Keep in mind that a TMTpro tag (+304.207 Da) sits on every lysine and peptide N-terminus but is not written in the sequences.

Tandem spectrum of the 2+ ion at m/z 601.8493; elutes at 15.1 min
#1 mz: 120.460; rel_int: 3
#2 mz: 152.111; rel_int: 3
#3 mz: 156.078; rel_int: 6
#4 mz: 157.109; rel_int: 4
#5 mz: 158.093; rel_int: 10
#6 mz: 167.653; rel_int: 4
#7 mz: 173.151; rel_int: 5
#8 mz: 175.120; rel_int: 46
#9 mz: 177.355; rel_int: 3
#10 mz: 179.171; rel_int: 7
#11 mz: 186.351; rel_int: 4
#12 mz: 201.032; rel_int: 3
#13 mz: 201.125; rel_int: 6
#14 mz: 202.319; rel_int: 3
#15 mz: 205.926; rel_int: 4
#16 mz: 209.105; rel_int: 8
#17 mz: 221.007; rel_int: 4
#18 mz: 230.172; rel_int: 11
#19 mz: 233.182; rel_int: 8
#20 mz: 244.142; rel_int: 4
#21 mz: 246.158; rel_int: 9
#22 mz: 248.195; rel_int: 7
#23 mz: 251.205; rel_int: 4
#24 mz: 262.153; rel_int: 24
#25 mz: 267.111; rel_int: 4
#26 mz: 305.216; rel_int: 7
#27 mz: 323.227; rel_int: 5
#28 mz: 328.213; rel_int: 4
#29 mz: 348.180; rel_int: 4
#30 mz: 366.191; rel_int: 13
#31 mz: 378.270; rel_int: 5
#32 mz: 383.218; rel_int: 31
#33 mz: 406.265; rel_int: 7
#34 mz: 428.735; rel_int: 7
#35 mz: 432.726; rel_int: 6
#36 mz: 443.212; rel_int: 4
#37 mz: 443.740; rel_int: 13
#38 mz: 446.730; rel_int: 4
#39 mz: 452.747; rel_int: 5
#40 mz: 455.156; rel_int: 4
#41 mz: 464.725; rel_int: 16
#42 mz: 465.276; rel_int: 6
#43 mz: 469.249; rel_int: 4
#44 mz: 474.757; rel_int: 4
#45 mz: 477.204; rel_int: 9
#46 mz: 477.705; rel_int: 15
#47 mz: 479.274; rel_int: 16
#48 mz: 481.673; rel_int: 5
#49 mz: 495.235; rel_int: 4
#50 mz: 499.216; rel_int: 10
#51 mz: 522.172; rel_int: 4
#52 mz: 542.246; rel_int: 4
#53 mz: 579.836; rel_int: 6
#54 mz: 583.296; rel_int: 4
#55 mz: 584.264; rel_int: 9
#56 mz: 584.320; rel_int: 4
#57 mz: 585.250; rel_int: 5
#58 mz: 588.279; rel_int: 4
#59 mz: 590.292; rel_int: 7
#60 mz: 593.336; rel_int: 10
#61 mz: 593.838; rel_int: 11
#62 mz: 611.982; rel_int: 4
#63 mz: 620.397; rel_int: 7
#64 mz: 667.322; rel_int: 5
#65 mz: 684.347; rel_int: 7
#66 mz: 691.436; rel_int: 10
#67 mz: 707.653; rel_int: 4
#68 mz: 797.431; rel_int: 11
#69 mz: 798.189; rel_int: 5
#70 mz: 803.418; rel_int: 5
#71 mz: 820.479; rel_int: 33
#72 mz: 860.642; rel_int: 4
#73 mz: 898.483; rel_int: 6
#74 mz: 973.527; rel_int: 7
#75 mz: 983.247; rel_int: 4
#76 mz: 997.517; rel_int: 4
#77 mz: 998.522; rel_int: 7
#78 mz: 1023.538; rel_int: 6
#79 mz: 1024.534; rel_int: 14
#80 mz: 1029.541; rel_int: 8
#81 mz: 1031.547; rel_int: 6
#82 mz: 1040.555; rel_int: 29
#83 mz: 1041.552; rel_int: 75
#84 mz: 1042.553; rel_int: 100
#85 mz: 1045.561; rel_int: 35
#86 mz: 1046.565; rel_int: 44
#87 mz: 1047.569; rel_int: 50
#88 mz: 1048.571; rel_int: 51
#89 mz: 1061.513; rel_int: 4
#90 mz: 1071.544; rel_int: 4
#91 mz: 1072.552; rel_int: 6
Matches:
* TLTAEHAR [99%]
Chemical formula: C45[13C]7H88N14[15N]2O16; Precursor error: +8.4 ppm; Matched intensity: 24%; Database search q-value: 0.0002; Protein match: DENN domain-containing protein 11 (Dennd11, Q3UHG7); Location: 414-421; Species: Mus musculus; Neutral mass: 1201.684 Da
Annotated peaks: 157.109 (y_1-H2O), 158.093 (y_1-NH3), 175.120 (y_1), 246.158 (y_2), 305.216 (tag ion), 366.191 (y_3-NH3), 378.270 (a_1), 383.218 (y_3), 406.265 (b_1), 479.274 (b_6^2), 495.235 (y_4-NH3), 583.296 (y_5), 593.336 (p-NH3^2), 593.838 (p-NH3^2 iso1), 620.397 (b_3), 667.322 (y_6-NH3), 684.347 (y_6), 691.436 (b_4), 797.431 (y_7), 820.479 (b_5)

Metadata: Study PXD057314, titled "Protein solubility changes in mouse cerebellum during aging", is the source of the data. The sample was prepared from Mus musculus. The enzyme used for digestion was trypsin. Peptides were fragmented with HCD and the spectra were recorded on Orbitrap Exploris 480.